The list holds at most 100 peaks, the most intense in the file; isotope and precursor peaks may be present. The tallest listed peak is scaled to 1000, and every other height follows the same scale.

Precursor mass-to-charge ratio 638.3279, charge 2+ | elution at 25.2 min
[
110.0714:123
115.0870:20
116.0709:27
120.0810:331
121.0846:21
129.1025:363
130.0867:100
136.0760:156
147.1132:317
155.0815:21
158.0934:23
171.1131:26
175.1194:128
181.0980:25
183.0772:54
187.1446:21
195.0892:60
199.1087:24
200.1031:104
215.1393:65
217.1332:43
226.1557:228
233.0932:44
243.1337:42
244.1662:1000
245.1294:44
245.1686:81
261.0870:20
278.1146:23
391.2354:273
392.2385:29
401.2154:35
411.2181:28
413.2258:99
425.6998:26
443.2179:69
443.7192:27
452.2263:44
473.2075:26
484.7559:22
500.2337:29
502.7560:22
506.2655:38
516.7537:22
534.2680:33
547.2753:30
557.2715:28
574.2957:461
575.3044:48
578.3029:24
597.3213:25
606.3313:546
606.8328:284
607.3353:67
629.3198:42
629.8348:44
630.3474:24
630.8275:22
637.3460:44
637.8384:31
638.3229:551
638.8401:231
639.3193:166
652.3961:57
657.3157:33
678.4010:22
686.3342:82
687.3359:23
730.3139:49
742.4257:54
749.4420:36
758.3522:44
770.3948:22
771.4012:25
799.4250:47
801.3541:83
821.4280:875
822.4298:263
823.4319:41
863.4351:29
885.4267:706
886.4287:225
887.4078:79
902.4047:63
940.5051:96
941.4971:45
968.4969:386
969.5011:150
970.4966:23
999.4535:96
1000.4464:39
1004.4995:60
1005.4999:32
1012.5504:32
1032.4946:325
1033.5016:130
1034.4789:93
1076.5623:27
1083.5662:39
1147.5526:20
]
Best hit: AQGRPM[+15.9949]IDFPK - very strong, 99%
Molecular formula: C56H90N16O16S
Precursor error: -2.3 ppm
Bond coverage: 7 of 10
Peak identities: F immonium at 120.08, F immonium 13C at 121.08, y1-H2O at 129.10, y1-NH3 at 130.09, y1 at 147.11, b2-NH3 at 183.08, b2 at 200.10, y2-H2O at 226.16, y2 at 244.17, y2 13C at 245.17, y3 at 391.24, y3 13C at 392.24, b4 at 413.23, b8++ at 443.22, b8++ 13C at 443.72, internal PM[+15.9949]ID at 473.21, y4 at 506.27, b9++ at 516.75, precursor-CH4SO++ at 606.33, precursor-CH4SO++ 13C at 606.83, precursor-CH4SO++ 13C2 at 607.34, precursor-H2O++ at 629.32, b6 at 657.32, b7 at 770.39, b8-CH4SO at 821.43, b8-CH4SO 13C at 822.43, b8-CH4SO 13C2 at 823.43, y7 at 863.44, b8 at 885.43, b8 13C at 886.43, b9-CH4SO at 968.50, b9-CH4SO 13C at 969.50, b9-CH4SO 13C2 at 970.50, a9 at 1004.50, a9 13C at 1005.50, b9 at 1032.49, b9 13C at 1033.50, y9 at 1076.56

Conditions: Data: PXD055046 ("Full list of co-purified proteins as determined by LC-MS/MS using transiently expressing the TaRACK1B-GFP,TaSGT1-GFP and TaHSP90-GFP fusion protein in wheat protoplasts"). Organism of origin: Triticum aestivum. The sample: material: protoplasts; genotype: transient expression of TaSGT1-GFP; treatment: bait TaSGT1-GFP; time: 16 h after transfection; extract: immunoprecipitation eluate. Cleavage enzyme: trypsin. MS/MS fragmentation: HCD.